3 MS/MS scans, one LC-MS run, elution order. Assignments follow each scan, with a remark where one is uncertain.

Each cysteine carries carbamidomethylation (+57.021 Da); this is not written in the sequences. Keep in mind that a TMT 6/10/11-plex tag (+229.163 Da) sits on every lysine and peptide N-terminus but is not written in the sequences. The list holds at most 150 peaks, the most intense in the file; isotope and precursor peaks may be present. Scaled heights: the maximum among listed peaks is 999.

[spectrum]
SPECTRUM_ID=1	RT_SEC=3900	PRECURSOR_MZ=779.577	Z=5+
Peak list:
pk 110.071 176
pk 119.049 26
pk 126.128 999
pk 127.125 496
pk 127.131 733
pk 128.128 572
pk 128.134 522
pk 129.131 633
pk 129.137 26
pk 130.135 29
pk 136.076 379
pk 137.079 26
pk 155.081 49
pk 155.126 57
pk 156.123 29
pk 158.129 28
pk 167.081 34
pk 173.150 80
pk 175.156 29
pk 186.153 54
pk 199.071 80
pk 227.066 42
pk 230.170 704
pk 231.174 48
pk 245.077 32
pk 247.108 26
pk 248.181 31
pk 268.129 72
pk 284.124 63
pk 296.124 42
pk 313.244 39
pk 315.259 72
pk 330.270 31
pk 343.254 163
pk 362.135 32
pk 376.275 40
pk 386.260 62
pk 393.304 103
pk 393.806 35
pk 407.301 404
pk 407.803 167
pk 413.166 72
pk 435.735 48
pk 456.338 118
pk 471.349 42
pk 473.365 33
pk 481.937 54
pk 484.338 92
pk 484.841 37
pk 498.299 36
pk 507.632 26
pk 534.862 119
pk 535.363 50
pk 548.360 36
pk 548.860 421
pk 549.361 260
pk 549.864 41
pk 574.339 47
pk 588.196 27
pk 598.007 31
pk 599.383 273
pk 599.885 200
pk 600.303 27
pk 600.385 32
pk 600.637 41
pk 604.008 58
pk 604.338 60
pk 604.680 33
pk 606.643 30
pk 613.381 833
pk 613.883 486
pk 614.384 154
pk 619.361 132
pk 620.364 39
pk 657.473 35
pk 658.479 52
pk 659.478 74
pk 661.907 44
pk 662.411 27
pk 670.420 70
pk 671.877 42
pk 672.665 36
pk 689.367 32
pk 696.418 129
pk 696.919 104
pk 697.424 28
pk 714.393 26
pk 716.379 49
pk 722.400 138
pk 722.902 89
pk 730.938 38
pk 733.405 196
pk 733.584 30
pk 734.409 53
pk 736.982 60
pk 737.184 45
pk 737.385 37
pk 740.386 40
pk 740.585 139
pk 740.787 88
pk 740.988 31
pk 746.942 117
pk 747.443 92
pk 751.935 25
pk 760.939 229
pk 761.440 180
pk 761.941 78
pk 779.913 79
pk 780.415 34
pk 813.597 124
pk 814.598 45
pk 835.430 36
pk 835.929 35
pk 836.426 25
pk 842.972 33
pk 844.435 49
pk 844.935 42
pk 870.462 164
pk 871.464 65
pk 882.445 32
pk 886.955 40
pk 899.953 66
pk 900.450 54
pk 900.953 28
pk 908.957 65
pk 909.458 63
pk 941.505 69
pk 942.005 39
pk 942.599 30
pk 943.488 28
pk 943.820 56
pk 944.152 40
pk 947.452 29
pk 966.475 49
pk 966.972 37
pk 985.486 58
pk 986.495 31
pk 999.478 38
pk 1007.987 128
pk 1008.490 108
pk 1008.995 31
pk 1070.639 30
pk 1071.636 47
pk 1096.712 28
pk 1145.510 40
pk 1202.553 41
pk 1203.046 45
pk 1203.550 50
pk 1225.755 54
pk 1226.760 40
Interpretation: LLKPGEEPS[+79.9663]EYT[+79.9663]DEEDTKDHNKQD - 85%; or LLKPGEEPS[+79.9663]EY[+79.9663]TDEEDTKDHNKQD - 10%
The peaks do not settle the modification site.
Modifications: phosphorylation on S9 and phosphorylation on T12
Share of listed intensity explained: 75%
Backbone bonds with an ion: 16 of 23
Measured neutral mass: 3892.849 Da
Order not shown by the fragments: P4-G5, S9-T12, E15-D16, K22-D24
Marked peaks, assuming the first:
- 110.071: immonium H
- 126.128: reporter
- 127.125: reporter
- 127.131: reporter
- 128.128: reporter
- 128.134: reporter
- 129.131: reporter
- 129.137: reporter
- 130.135: reporter
- 136.076: immonium Y
- 137.079: immonium Y+i
- 155.081: int. PG
- 230.170: tag ion
- 231.174: tag ion+i
- 245.077: y2-NH3
- 284.124: int. PGE
- 315.259: a1
- 343.254: b1
- 407.301: b3²⁺
- 407.803: b3²⁺+i
- 413.166: int. PGEE
- 435.735: y5²⁺
- 456.338: b2
- 471.349: int. LK
- 481.937: y8³⁺
- 484.338: b5²⁺
- 484.841: b5²⁺+i
- 548.860: b6²⁺
- 549.361: b6²⁺+i
- 549.864: b6²⁺+2i
- 574.339: int. DTK
- 613.381: b7²⁺
- 613.883: b7²⁺+i
- 614.384: b7²⁺+2i
- 619.361: y3
- 620.364: y3+i
- 661.907: b8²⁺
- 662.411: b8²⁺+i
- 671.877: y7²⁺
- 689.367: int. DTKD
- 696.418: b9-H3PO4²⁺
- 696.919: b9-H3PO4²⁺+i
- 697.424: b9-H3PO4²⁺+2i
- 716.379: y4-NH3
- 722.400: y8²⁺
- 722.902: y8²⁺+i
- 733.405: y4
- 734.409: y4+i
- 760.939: b10-H3PO4²⁺
- 761.440: b10-H3PO4²⁺+i
- 761.941: b10-H3PO4²⁺+2i
- 813.597: b3
- 814.598: b3+i
- 835.430: y10-H2O²⁺
- 835.929: y10-H2O²⁺+i
- 836.426: y10-H2O²⁺+2i
- 844.435: y10²⁺
- 844.935: y10²⁺+i
- 870.462: y5
- 871.464: y5+i
- 899.953: y11-H2O²⁺
- 900.450: y11-H2O²⁺+i
- 900.953: y11-H2O²⁺+2i
- 908.957: y11²⁺
- 909.458: y11²⁺+i
- 966.475: y12²⁺
- 966.972: y12²⁺+i
- 985.486: y6
- 986.495: y6+i
- 1007.987: y13-H3PO4²⁺
- 1008.490: y13-H3PO4²⁺+i
- 1008.995: y13-H3PO4²⁺+2i
- 1096.712: b6
- 1225.755: b7
- 1226.760: b7+i

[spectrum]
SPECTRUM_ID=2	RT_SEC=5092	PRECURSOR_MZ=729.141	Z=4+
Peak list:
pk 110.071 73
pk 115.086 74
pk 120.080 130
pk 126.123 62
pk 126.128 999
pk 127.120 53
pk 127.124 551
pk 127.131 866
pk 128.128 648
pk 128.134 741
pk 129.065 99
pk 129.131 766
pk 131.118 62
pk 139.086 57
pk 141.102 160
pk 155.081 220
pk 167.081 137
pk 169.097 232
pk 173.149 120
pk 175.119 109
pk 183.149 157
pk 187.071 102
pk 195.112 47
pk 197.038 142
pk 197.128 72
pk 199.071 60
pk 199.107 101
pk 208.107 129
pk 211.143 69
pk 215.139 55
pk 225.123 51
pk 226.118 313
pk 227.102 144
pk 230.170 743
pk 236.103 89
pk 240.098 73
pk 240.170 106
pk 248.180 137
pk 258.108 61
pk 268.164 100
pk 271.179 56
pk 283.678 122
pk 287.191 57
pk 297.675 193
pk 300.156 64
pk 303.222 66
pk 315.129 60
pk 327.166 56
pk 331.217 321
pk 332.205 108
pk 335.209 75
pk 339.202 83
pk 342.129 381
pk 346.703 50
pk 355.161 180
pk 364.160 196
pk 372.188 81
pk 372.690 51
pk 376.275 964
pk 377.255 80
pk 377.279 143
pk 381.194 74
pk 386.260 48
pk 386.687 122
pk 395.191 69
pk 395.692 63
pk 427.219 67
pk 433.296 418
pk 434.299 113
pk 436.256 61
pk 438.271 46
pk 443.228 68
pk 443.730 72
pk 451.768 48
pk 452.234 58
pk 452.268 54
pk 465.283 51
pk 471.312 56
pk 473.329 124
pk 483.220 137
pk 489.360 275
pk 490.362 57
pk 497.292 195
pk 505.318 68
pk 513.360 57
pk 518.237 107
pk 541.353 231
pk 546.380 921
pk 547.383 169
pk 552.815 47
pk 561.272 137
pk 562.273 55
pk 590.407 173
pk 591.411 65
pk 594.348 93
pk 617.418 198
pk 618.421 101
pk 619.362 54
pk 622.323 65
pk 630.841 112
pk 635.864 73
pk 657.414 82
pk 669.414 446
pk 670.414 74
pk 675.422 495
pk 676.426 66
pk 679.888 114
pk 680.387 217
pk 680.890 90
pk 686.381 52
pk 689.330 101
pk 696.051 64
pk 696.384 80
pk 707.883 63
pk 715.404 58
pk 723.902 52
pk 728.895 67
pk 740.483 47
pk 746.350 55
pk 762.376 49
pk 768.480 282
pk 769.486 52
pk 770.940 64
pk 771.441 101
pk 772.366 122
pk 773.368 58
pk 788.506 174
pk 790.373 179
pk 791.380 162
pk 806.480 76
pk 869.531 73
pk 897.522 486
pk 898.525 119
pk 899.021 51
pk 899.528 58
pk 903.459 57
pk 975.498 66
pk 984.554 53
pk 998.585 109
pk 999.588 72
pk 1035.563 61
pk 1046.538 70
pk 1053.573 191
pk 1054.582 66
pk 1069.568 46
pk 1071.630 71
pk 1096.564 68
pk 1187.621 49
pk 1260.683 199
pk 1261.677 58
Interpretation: TPIQVESS[+79.9663]PQPGLPAGEQLEGLK - 80%; or TPIQVES[+79.9663]SPQPGLPAGEQLEGLK - 15%
The peaks do not settle the modification site.
Measured neutral mass: 2912.535 Da
Marked peaks, assuming the first:
- 126.123: reporter
- 126.128: reporter
- 127.120: reporter
- 127.124: reporter
- 127.131: reporter
- 128.128: reporter
- 128.134: reporter
- 129.131: reporter
- 226.118: int. PAG
- 230.170: tag ion
- 240.098: int. AGE-H2O
- 258.108: int. AGE
- 268.164: int. PGL
- 300.156: int. LEG
- 303.222: a1
- 315.129: int. GEQ
- 331.217: b1
- 339.202: int. PIQ
- 355.161: int. PAGE
- 376.275: y1
- 377.279: y1+i
- 436.256: int. PGLPA
- 438.271: int. PIQV
- 483.220: int. PAGEQ
- 489.360: y2
- 490.362: y2+i
- 513.360: a3
- 541.353: b3
- 546.380: y3
- 547.383: y3+i
- 622.323: y21⁴⁺
- 635.864: y10²⁺
- 657.414: y4-H2O
- 669.414: b4
- 670.414: b4+i
- 675.422: y4
- 676.426: y4+i
- 740.483: a5
- 768.480: b5
- 769.486: b5+i
- 788.506: y5
- 869.531: a6
- 897.522: b6
- 898.525: b6+i
- 899.528: b6+2i
- 984.554: b7
- 1053.573: b8-H3PO4
- 1054.582: b8-H3PO4+i

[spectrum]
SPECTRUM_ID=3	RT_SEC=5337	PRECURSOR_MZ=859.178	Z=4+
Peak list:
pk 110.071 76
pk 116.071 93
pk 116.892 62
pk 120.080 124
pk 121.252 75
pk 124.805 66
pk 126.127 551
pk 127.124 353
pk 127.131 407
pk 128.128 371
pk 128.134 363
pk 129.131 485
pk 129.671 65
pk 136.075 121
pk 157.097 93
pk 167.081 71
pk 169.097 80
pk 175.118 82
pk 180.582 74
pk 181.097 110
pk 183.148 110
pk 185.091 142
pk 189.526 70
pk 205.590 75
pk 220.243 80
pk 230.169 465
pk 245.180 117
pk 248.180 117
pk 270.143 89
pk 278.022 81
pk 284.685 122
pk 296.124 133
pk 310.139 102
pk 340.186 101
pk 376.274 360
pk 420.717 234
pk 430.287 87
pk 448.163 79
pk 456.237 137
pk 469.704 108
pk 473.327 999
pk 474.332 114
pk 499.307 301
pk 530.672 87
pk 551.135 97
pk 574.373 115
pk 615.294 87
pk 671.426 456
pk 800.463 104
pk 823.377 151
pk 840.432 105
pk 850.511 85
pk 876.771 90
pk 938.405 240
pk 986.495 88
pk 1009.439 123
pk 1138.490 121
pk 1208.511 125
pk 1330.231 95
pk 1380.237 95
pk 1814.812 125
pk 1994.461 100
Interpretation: SLS[+79.9663]PEDAESLSVLSVPSPDTANQEPTPK - 90%
Modifications: phosphorylation on S3
Share of listed intensity explained: 63%
Backbone bonds with an ion: 10 of 27
Measured neutral mass: 3432.683 Da
Order not shown by the fragments: S1-L2, S3-E5, S9-Q23
Marked peaks:
- 126.127: reporter
- 127.124: reporter
- 127.131: reporter
- 128.128: reporter
- 128.134: reporter
- 129.131: reporter
- 157.097: int. PS-CO
- 167.081: int. PS-H2O
- 185.091: int. PS
- 230.169: tag ion
- 376.274: y1
- 430.287: b2
- 473.327: y2
- 474.332: y2+i
- 499.307: b3-H3PO4
- 574.373: y3
- 671.426: y4
- 800.463: y5
- 823.377: b5
- 840.432: b6-H3PO4
- 938.405: b6
- 1009.439: b7
- 1138.490: b8

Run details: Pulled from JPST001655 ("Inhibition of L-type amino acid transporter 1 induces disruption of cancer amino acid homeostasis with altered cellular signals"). Sample from Homo sapiens. Cleavage enzyme: trypsin. Analysis was carried out on Q Exactive.